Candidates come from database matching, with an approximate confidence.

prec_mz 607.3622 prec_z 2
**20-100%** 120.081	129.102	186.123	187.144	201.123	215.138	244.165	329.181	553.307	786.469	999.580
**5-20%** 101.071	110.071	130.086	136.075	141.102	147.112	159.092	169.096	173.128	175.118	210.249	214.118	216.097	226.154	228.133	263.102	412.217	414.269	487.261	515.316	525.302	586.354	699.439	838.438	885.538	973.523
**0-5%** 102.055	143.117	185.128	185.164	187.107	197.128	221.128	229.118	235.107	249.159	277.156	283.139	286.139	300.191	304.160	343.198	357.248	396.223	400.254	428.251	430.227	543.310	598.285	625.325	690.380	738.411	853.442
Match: TLNVSIATGLPK, secure, 99%
Modified residues: none
Precursor mass error: +1.7 ppm
Explained intensity: 70%
Backbone bonds with an ion: 10 of 11
Source protein: Unconventional myosin-Ie-like isoform X1 (LOC116292178, A0A6P8HFW3)
Protein positions: 908-919
Residues whose order the peaks leave open: T1-L2
Marked peaks: y1-H2O 129.102 | y1-NH3 130.086 | y1 147.112 | internal-VS-H2O 169.096 | internal-SI-CO 173.128 | internal-IA 185.128 | internal-NV-CO 186.123 | internal-VS 187.107 | a2 187.144 | b2-H2O 197.128 | internal-SI 201.123 | internal-NV 214.118 | b2 215.138 | y2-H2O 226.154 | internal-LN 228.133 | y2 244.165 | internal-VSI 300.191 | b3 329.181 | internal-IATG 343.198 | y3 357.248 | a4 400.254 | y4 414.269 | b4 428.251 | y5 515.316 | y6 586.354 | y7 699.439 | y8 786.469 | y9 885.538 | y10 999.580

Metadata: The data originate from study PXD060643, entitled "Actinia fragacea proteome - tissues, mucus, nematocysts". organism=Actinia fragacea. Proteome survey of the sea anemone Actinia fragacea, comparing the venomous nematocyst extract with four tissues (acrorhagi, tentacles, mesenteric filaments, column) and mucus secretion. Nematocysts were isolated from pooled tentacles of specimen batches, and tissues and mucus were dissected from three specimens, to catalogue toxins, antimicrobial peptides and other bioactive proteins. Proteins were cut into peptides with trypsin. The instrument used was Q Exactive HF.